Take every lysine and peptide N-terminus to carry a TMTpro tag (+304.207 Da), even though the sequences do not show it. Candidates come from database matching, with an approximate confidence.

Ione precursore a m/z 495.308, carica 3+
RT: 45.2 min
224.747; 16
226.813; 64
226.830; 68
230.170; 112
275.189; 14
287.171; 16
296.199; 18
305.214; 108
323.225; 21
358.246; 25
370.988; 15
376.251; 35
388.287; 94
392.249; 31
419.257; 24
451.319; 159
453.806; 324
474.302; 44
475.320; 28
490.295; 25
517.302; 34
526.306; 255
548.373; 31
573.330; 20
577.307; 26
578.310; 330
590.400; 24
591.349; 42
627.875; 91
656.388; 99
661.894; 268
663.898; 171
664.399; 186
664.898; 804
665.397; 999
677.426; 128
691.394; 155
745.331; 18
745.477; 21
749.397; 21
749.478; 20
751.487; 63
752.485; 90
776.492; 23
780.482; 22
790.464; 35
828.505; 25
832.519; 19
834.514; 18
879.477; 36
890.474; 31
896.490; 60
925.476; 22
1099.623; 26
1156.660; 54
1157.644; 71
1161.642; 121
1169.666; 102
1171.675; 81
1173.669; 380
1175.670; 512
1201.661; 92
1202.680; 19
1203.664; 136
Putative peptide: ASDLVSRK
Posterior probability: 95%
Matched intensity: 19%
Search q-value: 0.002
Stretches of unproven order: S2-D3, S6-R7
Fragment annotation: 451.32 y1, 453.81 y5(2+), 376.25 b1, 578.31 b3, 691.39 b4, 790.46 b5, 517.30 b7(2+), 590.40 y2-NH3, 677.43 y3-NH3, 776.49 y4-NH3, 305.21 tag ion

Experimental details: Digest: trypsin. Instrument | Orbitrap Fusion Lumos.